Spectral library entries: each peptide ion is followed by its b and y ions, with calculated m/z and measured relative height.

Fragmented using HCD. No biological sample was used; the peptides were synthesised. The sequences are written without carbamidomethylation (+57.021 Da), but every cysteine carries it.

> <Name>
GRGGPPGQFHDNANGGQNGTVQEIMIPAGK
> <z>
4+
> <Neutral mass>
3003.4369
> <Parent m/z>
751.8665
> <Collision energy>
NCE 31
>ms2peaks
147.113|78 = y1
204.134|94 = y2
213.116|42 = b5(2+)
214.130|64 = b2
261.643|11 = b6(2+)
271.151|32 = b3
275.171|57 = y3
328.173|38 = b4
331.167|13 = b10(3+)
365.220|10 = y7(2+)
372.224|999 = y4
469.217|21 = b14(3+)
485.308|111 = y5
488.224|62 = b15(3+)
493.771|3 = y9(2+)
496.246|23 = b10(2+)
507.231|123 = b16(3+)
553.760|54 = b11(2+)
579.300|45 = b7
587.932|58 = b18(3+)
606.939|38 = b19(3+)
610.781|75 = b12(2+)
616.349|304 = y6
640.621|26 = b20(3+)
646.300|61 = b13(2+)
703.321|229 = b14(2+)
707.358|102 = b8
729.433|208 = y7
731.832|80 = b15(2+)
759.344|64 = b23(3+)
760.343|40 = b16(2+)
809.389|59 = y23(3+)
824.372|112 = b17(2+)
857.433|11 = y17(2+)
858.475|86 = y8
878.414|35 = b26(3+)
881.394|162 = b18(2+)
909.904|45 = b19(2+)
949.973|18 = y19(2+)
960.428|106 = b20(2+)
986.534|124 = y9
991.486|45 = b10
1009.962|73 = b21(2+)
1073.992|49 = b22(2+)
1085.602|49 = y10
1138.513|148 = b23(2+)
1186.650|33 = y11
1195.055|14 = b24(2+)
1220.556|17 = b12
1243.672|22 = y12
1290.617|7 = y25(2+)
1291.593|8 = b13
//

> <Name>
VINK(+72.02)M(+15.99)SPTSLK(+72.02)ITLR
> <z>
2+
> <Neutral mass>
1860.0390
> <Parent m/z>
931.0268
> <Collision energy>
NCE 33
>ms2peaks
175.119|160 = y1
213.160|130 = b2
288.203|64 = y2
327.203|94 = b3
389.251|242 = y3
502.335|164 = y4
527.319|131 = b4
550.837|31 = y9(2+)
594.353|13 = y10(2+)
674.354|28 = b5
702.451|173 = y5
761.386|39 = b6
767.929|32 = y12(2+)
815.535|73 = y6
902.567|128 = y7
959.487|32 = b8
1003.615|87 = y8
1100.667|999 = y9
1187.699|934 = y10
1334.735|303 = y11
1534.851|46 = y12
1648.894|46 = y13
//

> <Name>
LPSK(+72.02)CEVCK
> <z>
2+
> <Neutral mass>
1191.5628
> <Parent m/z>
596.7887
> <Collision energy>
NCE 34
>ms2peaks
147.113|999 = y1
211.144|588 = b2
298.176|181 = b3
498.292|196 = b4
535.254|154 = y4
//

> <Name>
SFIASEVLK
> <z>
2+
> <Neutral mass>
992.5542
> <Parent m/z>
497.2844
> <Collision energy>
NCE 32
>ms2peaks
147.113|526 = y1
235.108|848 = b2
260.197|243 = y2
348.192|92 = b3
359.265|85 = y3
380.234|12 = y7(2+)
419.229|92 = b4
488.308|23 = y4
506.261|11 = b5
575.340|243 = y5
646.377|954 = y6
759.461|999 = y7
847.456|24 = b8
906.529|4 = y8
//

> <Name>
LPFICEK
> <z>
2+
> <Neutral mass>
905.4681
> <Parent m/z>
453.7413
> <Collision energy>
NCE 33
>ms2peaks
147.113|229 = y1
211.144|90 = b2
276.155|119 = y2
358.213|128 = b3
397.199|862 = y6(2+)
436.186|681 = y3
549.270|667 = y4
696.339|999 = y5
793.391|455 = y6
//

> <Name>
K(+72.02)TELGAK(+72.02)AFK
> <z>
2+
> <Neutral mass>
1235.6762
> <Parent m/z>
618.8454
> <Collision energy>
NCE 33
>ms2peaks
147.113|276 = y1
294.181|217 = y2
302.171|420 = b2
365.218|273 = y3
431.214|380 = b3
544.298|34 = b4
565.334|252 = y4
636.372|127 = y5
672.356|46 = b6
693.393|834 = y6
806.477|620 = y7
872.472|26 = b7
935.520|999 = y8
943.509|14 = b8
1036.567|686 = y9
//

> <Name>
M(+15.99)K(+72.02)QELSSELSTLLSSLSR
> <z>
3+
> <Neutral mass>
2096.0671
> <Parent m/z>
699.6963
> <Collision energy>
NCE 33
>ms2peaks
175.119|999 = y1
262.151|128 = y2
462.267|177 = y4
549.299|496 = y5
605.260|194 = b4
611.287|148 = b10(2+)
662.383|481 = y6
775.467|171 = y7
876.515|261 = y8
963.547|266 = y9
//

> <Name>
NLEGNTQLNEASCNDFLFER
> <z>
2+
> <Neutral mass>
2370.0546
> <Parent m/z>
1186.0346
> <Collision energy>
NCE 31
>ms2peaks
175.119|999 = y1
228.134|353 = b2
304.162|270 = y2
357.177|402 = b3
451.230|107 = y3
528.241|579 = b5
564.314|215 = y4
629.289|168 = b6
711.382|352 = y5
751.322|294 = y12(2+)
757.348|302 = b7
807.865|69 = y13(2+)
870.432|253 = b8
922.418|23 = y15(2+)
940.452|195 = y7
1072.471|131 = y18(2+)
1100.483|150 = y8
1113.517|171 = b10
1187.515|137 = y9
1258.552|367 = y10
1387.595|194 = y11
1501.638|352 = y12
1614.722|168 = y13
1742.780|77 = y14
//

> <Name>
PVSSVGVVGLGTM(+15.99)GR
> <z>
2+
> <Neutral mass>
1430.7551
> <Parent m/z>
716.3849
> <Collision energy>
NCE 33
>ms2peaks
175.119|706 = y1
197.128|641 = b2
232.140|81 = y2
284.160|539 = b3
371.193|273 = b4
527.282|151 = b6
537.245|175 = y5
650.329|118 = y6
707.350|547 = y7
806.419|557 = y8
905.487|219 = y9
962.509|999 = y10
1061.577|235 = y11
1148.609|182 = y12
1235.641|701 = y13
//

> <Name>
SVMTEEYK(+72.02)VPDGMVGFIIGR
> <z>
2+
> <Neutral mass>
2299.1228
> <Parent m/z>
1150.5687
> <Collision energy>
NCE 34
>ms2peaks
175.119|34 = y1
187.108|49 = b2
232.140|59 = y2
318.148|18 = b3
345.224|45 = y3
419.196|20 = b4
458.309|35 = y4
548.238|16 = b5
605.377|13 = y5
662.398|60 = y6
676.308|12 = b11(2+)
677.281|32 = b6
761.467|29 = y7
840.344|17 = b7
892.507|10 = y8
949.529|331 = y9
1040.460|15 = b8
1064.556|29 = y10
1139.529|7 = b9
1161.609|999 = y11
1260.677|251 = y12
1460.793|123 = y13
1623.856|73 = y14
1752.899|28 = y15
1881.942|11 = y16
1982.989|6 = y17
//

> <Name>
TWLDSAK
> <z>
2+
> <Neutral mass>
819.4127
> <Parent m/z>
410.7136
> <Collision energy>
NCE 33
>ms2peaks
147.113|386 = y1
218.150|217 = y2
288.134|235 = b2
305.182|582 = y3
360.190|11 = y6(2+)
420.209|381 = y4
533.293|999 = y5
719.372|170 = y6
//

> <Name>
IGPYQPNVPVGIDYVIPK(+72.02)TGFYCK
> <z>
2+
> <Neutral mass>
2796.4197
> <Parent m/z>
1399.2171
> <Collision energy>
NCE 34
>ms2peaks
147.113|76 = y1
171.113|77 = b2
268.166|999 = b3
431.229|255 = b4
559.287|464 = b5
674.297|239 = y5
770.383|100 = b7
781.882|205 = y12(2+)
869.452|538 = b8
1065.573|67 = b10
1314.164|176 = y22(2+)
//